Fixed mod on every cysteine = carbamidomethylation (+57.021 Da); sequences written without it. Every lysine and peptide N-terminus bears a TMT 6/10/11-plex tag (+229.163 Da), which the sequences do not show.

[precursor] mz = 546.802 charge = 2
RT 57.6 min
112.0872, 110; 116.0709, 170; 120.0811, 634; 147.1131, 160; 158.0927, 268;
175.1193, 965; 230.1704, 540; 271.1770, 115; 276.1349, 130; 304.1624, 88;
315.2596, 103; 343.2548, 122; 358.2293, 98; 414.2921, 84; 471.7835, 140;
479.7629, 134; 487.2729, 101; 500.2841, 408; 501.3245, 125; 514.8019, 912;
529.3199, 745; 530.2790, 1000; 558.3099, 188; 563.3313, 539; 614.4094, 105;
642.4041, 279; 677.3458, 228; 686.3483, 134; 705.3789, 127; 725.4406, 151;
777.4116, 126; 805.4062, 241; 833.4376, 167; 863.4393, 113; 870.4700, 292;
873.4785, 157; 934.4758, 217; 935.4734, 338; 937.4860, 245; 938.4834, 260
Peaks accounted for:
b4	530.28
y1	175.12
imm. F	120.08
intact tag	230.17
y4	563.33
y1-NH3	158.09
b6	805.41
b5	677.35
a6	777.41
y2-NH3	271.18
imm. R-NH3	112.09
b2	358.23
Putative IDs:
* GAGDFQLR - very strong, 98%
Modified residues: only the fixed ones
Chemical formula: C45[13C]4H78N13[15N]O14
Cleavages seen: 5 of 7
From protein: Ataxin-2 homolog (Atx2, Q8SWR8)
Position in protein: 304-311
Organism: Drosophila melanogaster
Neutral mass: 1091.589 Da

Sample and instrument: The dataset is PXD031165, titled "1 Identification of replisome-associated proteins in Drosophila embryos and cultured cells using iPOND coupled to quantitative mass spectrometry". The material is from Drosophila melanogaster. Experimental condition: extract: iPOND streptavidin pull-down of EdU-labelled nascent chromatin; multiplexed conditions: EdU pulse and thymidine chase replicates. Protease used: trypsin. For these spectra the fragmentation method was HCD.